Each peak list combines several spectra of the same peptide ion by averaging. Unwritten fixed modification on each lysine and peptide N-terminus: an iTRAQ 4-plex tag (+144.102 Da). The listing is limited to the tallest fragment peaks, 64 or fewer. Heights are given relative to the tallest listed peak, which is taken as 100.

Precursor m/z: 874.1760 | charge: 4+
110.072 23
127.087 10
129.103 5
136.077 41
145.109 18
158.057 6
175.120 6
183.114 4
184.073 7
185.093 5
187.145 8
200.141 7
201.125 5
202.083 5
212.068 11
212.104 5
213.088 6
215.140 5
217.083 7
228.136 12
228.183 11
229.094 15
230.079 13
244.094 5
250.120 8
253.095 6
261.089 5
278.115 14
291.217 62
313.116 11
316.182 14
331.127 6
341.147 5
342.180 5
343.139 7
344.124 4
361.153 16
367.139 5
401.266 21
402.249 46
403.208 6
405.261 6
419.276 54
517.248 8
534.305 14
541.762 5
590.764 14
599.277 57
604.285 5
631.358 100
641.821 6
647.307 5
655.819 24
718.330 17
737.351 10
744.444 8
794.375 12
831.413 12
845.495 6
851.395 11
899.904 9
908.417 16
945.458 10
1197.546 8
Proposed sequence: GSNNSNINHDIYNNNINDTINYTIPDQK
Certainty: very strong
Order not shown by the fragments: G1-N3, I16-Y22
Fragment annotation: 110.072: Imm-H | 136.077: Imm-Y | 145.109: intact tag | 184.073: internal SN-H2O | 185.093: internal PD-CO | 187.145: internal TI-CO | 200.141: internal NI-CO | 202.083: internal SN | 213.088: internal PD | 215.140: internal TI | 217.083: internal DT | 228.136: internal NI | 229.094: internal NN | 230.079: internal ND | 244.094: internal DQ | 250.120: internal YN-CO | 253.095: internal HD | 278.115: internal YN | 291.217: y1 | 313.116: internal NDT-H2O | 316.182: y4++ | 331.127: internal NDT | 341.147: internal PDQ | 342.180: internal NIN | 343.139: internal NNN | 367.139: internal NHD | 401.266: y2-H2O | 402.249: y2-NH3 | 403.208: b3 | 419.276: y2 | 517.248: b4 | 534.305: y3 | 541.762: b9++ | 590.764: b10-NH3++ | 599.277: b10++ | 604.285: b5 | 631.358: y4 | 647.307: b11-NH3++ | 655.819: b11++ | 718.330: b6 | 737.351: b12++ | 744.444: y5 | 794.375: b13++ | 831.413: b7 | 845.495: y6 | 851.395: b14++ | 899.904: b15-NH3++ | 908.417: b15++ | 945.458: b8 | 1197.546: b10

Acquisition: Sample from Plasmodium falciparum. Acquired with HCD fragmentation.